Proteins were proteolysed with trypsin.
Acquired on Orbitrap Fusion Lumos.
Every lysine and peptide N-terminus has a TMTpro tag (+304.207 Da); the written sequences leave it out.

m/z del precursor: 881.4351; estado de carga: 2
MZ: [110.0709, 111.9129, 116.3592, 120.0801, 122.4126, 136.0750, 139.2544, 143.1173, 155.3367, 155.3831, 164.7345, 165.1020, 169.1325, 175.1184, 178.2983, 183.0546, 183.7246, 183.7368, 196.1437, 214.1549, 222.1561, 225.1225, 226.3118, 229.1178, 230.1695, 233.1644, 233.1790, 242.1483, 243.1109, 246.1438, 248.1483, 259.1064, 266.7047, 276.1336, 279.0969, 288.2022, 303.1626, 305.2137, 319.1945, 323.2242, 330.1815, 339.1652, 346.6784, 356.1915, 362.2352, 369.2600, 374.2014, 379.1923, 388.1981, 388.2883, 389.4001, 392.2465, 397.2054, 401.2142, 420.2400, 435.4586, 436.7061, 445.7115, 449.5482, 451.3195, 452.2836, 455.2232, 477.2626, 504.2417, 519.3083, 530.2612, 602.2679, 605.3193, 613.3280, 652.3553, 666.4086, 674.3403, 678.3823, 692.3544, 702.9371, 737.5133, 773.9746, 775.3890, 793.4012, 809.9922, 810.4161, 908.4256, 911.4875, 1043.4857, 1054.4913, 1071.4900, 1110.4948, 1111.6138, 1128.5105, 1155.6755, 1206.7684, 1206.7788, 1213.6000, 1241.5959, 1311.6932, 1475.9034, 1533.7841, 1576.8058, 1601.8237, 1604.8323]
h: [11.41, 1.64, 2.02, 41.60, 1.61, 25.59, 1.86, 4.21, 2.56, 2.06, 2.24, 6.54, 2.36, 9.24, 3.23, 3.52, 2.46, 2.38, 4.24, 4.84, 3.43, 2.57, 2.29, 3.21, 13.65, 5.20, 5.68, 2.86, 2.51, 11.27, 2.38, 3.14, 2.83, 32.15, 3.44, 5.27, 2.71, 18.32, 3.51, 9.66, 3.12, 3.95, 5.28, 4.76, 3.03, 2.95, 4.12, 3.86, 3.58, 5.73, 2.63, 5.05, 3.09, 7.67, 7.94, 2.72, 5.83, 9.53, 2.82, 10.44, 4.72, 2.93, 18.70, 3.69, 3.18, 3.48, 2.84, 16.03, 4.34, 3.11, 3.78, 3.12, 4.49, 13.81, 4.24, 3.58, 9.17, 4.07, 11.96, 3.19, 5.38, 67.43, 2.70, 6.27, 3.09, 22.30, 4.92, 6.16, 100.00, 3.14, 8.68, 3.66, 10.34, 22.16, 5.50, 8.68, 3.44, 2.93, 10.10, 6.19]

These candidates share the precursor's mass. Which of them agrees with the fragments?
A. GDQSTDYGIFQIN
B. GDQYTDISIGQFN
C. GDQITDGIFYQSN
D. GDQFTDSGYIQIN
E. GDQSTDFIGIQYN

Pick A, GDQSTDYGIFQIN. b and y ions matched to peaks: 11 for A, 3 for B, 3 for C, 5 for D and 6 for E.

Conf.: high, 99%
Marked peaks: imm(F) = 120.08, imm(Y) = 136.08, QI-CO internal = 214.15, y2-NH3 = 229.12, QI internal = 242.15, y2 = 246.14, FQ internal = 276.13, DY internal = 279.10, cleaved tag = 305.21, y3-H2O = 356.19, b1 = 362.24, y3 = 374.20, b2 = 477.26, y4-NH3 = 504.24, b3 = 605.32, b4-H2O = 674.34, b4 = 692.35, b5-H2O = 775.39, b5 = 793.40, b6 = 908.43, b7 = 1071.49, b8-H2O = 1110.49, b8 = 1128.51, a9 = 1213.60, b9 = 1241.60